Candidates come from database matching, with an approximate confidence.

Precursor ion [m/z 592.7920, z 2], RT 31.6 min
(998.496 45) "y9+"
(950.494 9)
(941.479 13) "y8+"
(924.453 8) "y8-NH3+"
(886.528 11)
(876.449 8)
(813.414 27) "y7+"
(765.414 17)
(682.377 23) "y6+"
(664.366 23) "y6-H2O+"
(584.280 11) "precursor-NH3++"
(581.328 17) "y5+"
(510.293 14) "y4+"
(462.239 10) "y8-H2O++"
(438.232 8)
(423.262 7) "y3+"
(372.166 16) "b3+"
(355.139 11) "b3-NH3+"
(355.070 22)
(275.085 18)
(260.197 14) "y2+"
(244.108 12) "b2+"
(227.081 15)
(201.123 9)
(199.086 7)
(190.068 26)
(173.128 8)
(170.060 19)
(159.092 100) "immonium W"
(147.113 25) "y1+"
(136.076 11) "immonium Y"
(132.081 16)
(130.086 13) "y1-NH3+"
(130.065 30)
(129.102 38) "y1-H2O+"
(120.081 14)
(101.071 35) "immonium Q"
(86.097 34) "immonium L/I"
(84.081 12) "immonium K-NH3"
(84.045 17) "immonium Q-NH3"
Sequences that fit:
* WGQMTASYLK - 99%
Modified residues: none
Elemental formula: C54H81N13O15S
Calculated monoisotopic mass: 1183.5696 Da
Precursor error: -0.1 ppm
Backbone bonds with an ion: 9 of 9
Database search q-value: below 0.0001
Taxon: Nezara viridula
Measured neutral mass: 1183.569 Da

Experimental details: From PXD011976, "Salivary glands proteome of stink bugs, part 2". Sample organism: Nezara viridula. Salivary glands from four mature females dissected, crushed and sonicated in extraction buffer; reduced, alkylated, cleaned up with a 2D Clean-Up Kit, digested in solution with trypsin; LC-MS/MS on Q Exactive Plus, positive ion mode. Experimental condition: material: salivary glands; sex and stage: mature female; extract: soluble protein extract, trypsin digest. The peptides result from digestion with trypsin. Spectra were acquired on Q Exactive Plus.